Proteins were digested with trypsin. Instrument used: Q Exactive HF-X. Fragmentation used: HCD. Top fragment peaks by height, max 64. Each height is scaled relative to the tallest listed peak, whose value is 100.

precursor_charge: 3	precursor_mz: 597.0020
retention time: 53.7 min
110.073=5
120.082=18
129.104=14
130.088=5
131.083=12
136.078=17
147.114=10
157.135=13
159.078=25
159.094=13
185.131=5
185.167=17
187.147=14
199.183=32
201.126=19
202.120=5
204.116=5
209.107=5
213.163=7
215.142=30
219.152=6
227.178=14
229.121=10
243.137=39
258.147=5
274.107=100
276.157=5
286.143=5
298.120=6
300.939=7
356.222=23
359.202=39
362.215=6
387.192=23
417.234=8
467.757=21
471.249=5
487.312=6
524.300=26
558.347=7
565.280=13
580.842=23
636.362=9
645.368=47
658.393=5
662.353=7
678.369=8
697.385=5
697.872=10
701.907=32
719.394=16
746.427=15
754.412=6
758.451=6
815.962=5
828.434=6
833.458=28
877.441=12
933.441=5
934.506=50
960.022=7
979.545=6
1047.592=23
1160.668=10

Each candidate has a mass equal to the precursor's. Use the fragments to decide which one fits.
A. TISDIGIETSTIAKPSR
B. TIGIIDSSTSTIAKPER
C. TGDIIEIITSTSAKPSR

Choose C, TGDIIEIITSTSAKPSR. Count the b and y ions that match: 3 for A, 1 for B and 16 for C.

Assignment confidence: near certain
Peak labels: 274.11 b3 | 934.51 y9 | 243.14 IE internal | 701.91 y13++ | 199.18 II-CO internal | 215.14 IT internal | 833.46 y8 | 524.30 y10++ | 159.08 b2 | 580.84 y11++ | 356.22 IIE internal | 387.19 b4 | 1047.59 y10 | 467.76 y9++ | 201.13 DI-CO internal | 746.43 y7 | 187.15 IT-CO internal | 227.18 II internal | 131.08 a2 | 229.12 DI internal | 1160.67 y11 | 636.36 y12-H2O++ | 417.23 y8++ | 558.35 y5 | 758.45 y14++ | 286.14 GDI internal | 471.25 DIIE internal | 815.96 y15++